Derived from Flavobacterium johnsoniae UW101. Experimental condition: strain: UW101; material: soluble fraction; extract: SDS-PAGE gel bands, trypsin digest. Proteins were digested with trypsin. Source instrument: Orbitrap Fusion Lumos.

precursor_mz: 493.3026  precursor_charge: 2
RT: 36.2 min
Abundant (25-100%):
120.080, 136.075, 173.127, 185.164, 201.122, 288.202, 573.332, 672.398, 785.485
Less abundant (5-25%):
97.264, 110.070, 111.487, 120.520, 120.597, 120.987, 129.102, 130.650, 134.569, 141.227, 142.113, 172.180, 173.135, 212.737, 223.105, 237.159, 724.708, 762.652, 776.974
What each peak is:
y2 288.202
y5 573.332
y6 672.398
y7 785.485
b2 201.122
a2 173.127
Best hit: TVIVGLDLR, probability 0.99
Calculated monoisotopic mass: 984.5968 Da
Error: -6.2 ppm
Matched intensity: 50%
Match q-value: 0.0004
Taxon: Flavobacterium johnsoniae
Precursor neutral mass: 984.591 Da
Order taken from the database: T1-V2, G5-D7, L8-R9